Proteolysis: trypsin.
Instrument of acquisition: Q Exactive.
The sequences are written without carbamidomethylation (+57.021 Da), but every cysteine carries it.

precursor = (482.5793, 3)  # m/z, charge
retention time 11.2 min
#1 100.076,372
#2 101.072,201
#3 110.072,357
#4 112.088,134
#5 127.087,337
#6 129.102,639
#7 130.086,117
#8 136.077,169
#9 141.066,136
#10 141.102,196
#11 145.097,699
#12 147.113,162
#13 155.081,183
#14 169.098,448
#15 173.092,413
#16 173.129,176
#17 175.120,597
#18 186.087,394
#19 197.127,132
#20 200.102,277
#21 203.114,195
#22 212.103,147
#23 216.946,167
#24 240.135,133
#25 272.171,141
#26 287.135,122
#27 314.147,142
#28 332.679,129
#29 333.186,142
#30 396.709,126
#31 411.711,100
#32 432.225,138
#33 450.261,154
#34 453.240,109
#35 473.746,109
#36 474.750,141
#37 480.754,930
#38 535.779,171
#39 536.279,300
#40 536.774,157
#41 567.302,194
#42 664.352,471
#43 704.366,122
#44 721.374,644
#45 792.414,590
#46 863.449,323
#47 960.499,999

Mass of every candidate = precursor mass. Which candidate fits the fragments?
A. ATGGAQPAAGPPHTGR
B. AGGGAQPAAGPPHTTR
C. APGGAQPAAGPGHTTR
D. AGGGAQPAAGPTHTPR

Selected: A, ATGGAQPAAGPPHTGR. b and y ions matched in the spectrum: 14 for A, 3 for B, 3 for C and 4 for D.

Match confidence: confident, 99%
Peak annotations: 960.499 -> y10, 480.754 -> y10^2+, 145.097 -> a2, 721.374 -> y7, 175.120 -> y1, 792.414 -> y8, 664.352 -> y6, 169.098 -> internal PA, 173.092 -> b2, 186.087 -> internal GGA, 110.072 -> H immonium, 863.449 -> y9, 200.102 -> internal AQ, 101.072 -> Q immonium, 141.102 -> internal PA-28, 567.302 -> y5, 155.081 -> b2-18, 535.779 -> y11-18^2+, 212.103 -> b3-18, 333.186 -> y3, 314.147 -> internal GGAQ, 432.225 -> y9^2+, 112.088 -> R-17 immonium, 240.135 -> internal PAA, 332.679 -> y6^2+, 396.709 -> y8^2+, 287.135 -> b4